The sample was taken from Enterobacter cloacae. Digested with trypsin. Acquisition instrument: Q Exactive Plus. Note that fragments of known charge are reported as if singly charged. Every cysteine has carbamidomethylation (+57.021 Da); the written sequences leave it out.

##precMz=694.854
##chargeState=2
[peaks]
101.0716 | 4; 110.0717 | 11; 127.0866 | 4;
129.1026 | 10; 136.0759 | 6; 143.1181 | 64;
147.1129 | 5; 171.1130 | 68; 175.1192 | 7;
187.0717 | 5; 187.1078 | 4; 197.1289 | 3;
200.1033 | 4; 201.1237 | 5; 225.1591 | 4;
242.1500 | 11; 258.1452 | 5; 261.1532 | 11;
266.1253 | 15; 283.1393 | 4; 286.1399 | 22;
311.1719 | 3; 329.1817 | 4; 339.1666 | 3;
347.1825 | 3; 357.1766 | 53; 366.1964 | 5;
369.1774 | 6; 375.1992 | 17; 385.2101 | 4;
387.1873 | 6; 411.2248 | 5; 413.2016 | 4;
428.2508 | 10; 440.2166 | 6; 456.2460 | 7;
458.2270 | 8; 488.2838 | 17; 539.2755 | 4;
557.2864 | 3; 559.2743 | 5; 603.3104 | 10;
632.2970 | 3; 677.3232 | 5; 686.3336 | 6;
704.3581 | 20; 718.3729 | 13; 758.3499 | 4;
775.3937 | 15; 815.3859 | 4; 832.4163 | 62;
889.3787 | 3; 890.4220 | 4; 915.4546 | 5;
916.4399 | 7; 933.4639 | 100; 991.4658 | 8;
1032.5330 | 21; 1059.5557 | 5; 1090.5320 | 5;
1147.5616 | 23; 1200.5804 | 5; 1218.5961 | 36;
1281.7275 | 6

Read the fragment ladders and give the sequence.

Precursor m/z 694.854 at 2+ works out to 1387.693 Da neutral mass.

Start at 19.018 (water plus a proton) and follow the y series from the C-terminus:
y1 147.1129: +128.0951 = K
y2 261.1532: +114.0403 = N
y3 375.1992: +114.0460 = N
y4 488.2838: +113.0846 = L/I
y5 603.3104: +115.0266 = D
y6 704.3581: +101.0477 = T
y7 775.3937: +71.0356 = A
y8 832.4163: +57.0226 = G
y9 933.4639: +101.0476 = T
y10 1032.5330: +99.0691 = V
y11 1147.5616: +115.0286 = D
y12 1218.5961: +71.0345 = A
Last y -> MH+ (whole peptide): 170.10 = maybe A + V, or G + L/I; order not shown

b series (read from the N-terminus; start 1.007, a proton):
b2 171.1130: +170.1057 = maybe A + V, or G + L/I; order not shown
b3 242.1500: +71.0370 = A
b4 357.1766: +115.0266 = D
b5 456.2460: +99.0694 = V

These steps get as far as (170.1057 Da)ADVTGATDLNNK, leaving the gaps open. Leu and Ile weigh the same, so both are written L.

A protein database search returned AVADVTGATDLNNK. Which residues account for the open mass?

170.1057: AV, 170.106 by calculation
The peptide's calculated mass is 1387.694 Da.

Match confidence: 0.99
Fragment matches: 129.1026: y1-H2O | 143.1181: a2 | 147.1129: y1 | 171.1130: b2 | 187.0717: int AD | 201.1237: int VT | 242.1500: b3 | 258.1452: int VTG | 261.1532: y2 | 286.1399: int VAD | 329.1817: a4 | 339.1666: b4-H2O | 357.1766: b4 | 375.1992: y3 | 385.2101: int VADV | 387.1873: int ADVT | 428.2508: a5 | 456.2460: b5 | 458.2270: y9-H2O^2+ | 488.2838: y4 | 603.3104: y5 | 704.3581: y6 | 775.3937: y7 | 815.3859: y8-NH3 | 832.4163: y8 | 915.4546: y9-H2O | 916.4399: y9-NH3 | 933.4639: y9 | 1032.5330: y10 | 1147.5616: y11 | 1200.5804: y12-H2O | 1218.5961: y12